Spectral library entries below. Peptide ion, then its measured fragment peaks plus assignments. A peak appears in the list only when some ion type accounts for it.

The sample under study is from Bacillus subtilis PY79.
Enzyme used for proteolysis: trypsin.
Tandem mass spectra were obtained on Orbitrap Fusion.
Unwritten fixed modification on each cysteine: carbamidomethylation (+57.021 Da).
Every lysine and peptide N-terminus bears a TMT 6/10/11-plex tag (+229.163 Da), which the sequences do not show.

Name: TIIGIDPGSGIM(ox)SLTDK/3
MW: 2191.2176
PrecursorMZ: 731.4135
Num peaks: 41
143.118 3 int(IG-CO)
155.082 3 int(PG)
171.113 1 int(IG)
207.080 2 int(M(ox)S-CO)
217.064 2 int(M(ox)S-H2O)
224.103 3 int(PGS-H2O)
230.171 19 whole tag
235.075 3 int(M(ox)S)
242.114 2 int(PGS)
299.136 5 int(PGSG)
330.149 1 int(IM(ox)S-H2O)
331.219 10 b1+
348.159 2 int(IM(ox)S)
376.277 36 y1+
412.220 2 int(PGSGI)
416.308 4 a2+
444.303 20 b2+
491.304 17 y2+
529.393 3 a3+
557.387 20 b3+
574.343 2 y3-H2O+
592.352 45 y3+
614.409 31 b4+
687.426 2 y4-H2O+
699.498 7 a5+
705.436 12 y4+
727.493 23 b5+
774.458 6 y5-H2O+
792.468 25 y5+
842.520 100 b6+
875.505 21 y6-CH4SO+
939.504 6 y6+
978.582 3 b8-H2O+
996.596 4 b8+
1065.618 2 b9-H2O+
1083.625 3 b9+
1112.653 1 a10+
1122.641 3 b10-H2O+
1140.647 16 b10+
1253.729 2 b11+
1286.717 2 y11-CH4SO+
Confidence in the match: secure, 99%

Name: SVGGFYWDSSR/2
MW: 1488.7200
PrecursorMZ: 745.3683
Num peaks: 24
120.080 7 imm F
136.076 23 imm Y
158.092 12 y1-NH3+
175.119 31 y1+
230.170 100 whole tag
245.125 5 y2-NH3+
289.208 10 a1+
317.203 28 b1+
331.173 6 y3-H2O+
332.157 7 y3-NH3+
349.183 88 y3+
388.276 8 a2+
416.272 9 b2+
447.184 7 y4-NH3+
473.293 7 b3+
530.313 20 b4+
649.389 24 a5+
677.384 38 b5+
812.451 13 a6+
840.447 31 b6+
1074.468 15 y9+
1141.554 20 b8+
1173.534 9 y10+
1489.728 38 precursor+
Confidence in the match: secure, 99%

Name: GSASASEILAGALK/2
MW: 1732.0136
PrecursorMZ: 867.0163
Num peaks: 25
230.171 100 whole tag
287.193 7 b1+
374.225 9 b2+
376.277 46 y1+
417.268 8 a3+
445.262 9 b3+
489.361 13 y2+
504.298 5 a4+
532.294 14 b4+
560.399 5 y3+
575.336 5 a5+
603.331 10 b5+
617.420 18 y4+
688.457 17 y5+
690.364 11 b6+
791.412 15 a7+
801.398 7 b7-H2O+
801.543 12 y6+
819.407 57 b7+
932.491 34 b8+
1045.574 23 b9+
1116.612 13 b10+
1173.632 13 b11+
1244.671 8 b12+
1733.022 65 precursor+
Confidence in the match: secure, 99%

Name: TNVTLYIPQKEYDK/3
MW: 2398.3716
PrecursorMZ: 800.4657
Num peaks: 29
136.076 20 imm Y
230.171 100 whole tag
303.224 11 a1+
331.219 13 b1+
376.277 43 y1+
417.266 4 a2+
445.262 27 b2+
491.304 6 y2+
516.336 20 a3+
544.331 23 b3+
583.378 4 int(PQK)
627.368 17 b4-H2O+
645.379 41 b4+
654.369 13 y3+
712.422 9 int(PQKE)
730.468 9 a5+
740.450 14 b5-H2O+
758.463 57 b5+
765.402 5 y4-H2O+
783.411 12 y4+
875.488 5 int(PQKEY)
893.531 11 a6+
921.527 50 b6+
990.512 21 int(PQKEYD)
1034.611 17 b7+
1140.667 8 y5+
1365.780 83 y7+
2024.112 11 b13+
2399.372 44 precursor+
Confidence in the match: secure, 99%